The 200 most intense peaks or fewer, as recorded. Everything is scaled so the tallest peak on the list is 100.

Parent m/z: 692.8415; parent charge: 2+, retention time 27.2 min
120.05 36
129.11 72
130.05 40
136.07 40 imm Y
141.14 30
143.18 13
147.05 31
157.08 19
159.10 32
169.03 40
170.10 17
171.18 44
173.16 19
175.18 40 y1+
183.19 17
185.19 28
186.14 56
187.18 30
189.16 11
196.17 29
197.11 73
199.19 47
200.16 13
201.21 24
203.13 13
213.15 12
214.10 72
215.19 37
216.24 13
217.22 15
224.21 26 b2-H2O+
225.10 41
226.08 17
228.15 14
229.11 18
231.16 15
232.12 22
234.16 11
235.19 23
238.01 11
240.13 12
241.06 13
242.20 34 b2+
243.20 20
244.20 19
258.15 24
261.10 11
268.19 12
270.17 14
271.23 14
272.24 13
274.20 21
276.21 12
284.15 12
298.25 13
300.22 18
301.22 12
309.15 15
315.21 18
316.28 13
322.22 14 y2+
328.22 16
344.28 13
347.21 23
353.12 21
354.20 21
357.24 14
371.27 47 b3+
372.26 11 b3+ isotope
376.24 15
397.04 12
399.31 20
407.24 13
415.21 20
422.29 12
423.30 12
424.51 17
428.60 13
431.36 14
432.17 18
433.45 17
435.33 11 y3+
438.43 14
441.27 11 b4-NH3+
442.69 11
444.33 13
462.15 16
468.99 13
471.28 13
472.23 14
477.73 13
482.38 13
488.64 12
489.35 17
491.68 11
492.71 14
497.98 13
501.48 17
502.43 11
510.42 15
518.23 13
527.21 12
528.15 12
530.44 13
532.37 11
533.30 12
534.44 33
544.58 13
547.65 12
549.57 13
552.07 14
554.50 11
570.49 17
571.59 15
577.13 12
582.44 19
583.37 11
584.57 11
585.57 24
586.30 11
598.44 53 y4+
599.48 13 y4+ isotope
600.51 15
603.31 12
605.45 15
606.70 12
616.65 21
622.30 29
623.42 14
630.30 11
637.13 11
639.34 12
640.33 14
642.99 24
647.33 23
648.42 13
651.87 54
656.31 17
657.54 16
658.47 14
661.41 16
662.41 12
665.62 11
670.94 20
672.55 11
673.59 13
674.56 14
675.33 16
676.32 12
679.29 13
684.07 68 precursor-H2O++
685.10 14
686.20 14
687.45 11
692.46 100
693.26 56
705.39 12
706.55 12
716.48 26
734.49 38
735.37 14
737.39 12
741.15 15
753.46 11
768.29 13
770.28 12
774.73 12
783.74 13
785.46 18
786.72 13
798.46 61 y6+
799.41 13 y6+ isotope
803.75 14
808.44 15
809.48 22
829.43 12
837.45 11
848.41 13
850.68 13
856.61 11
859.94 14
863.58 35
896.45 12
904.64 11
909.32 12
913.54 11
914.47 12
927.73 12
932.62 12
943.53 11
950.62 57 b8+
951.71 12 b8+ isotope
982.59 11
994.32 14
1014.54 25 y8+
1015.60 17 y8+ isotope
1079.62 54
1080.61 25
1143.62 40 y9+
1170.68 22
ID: QLESESIYIM[Oxidation]R
Match confidence: high
Modified residues: oxidation on M10 | Formula: C59H97N15O21S | Error: -1.4 ppm | Matched intensity: 15% | Cleavages seen: 7 of 10 | Source protein: Sulfate adenylyltransferase subunit 2 (cysD, P57499) | Residues: 11-21 | Observed mass: 1383.668 Da

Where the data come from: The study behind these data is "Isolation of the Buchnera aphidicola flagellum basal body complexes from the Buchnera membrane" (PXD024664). In terms of species, the sample is from Buchnera aphidicola str. APS (Acyrthosiphon pisum). Tests a procedure to isolate flagellum basal body complexes from the membrane of the aphid endosymbiont Buchnera aphidicola. Samples were taken at five successive purification steps (lysate, pH 10, first spin, third spin, final pellet) and analysed by proteomics to follow the enrichment of flagellum-related proteins. Experimental condition: strain: APS (symbiont of Acyrthosiphon pisum); material: Buchnera cells isolated from pea aphids; host: Acyrthosiphon pisum line LSR1, 4th instar. The sample was digested using trypsin. Instrument of acquisition: Orbitrap Fusion. MS2 resolution: low (0.5 m/z tolerance).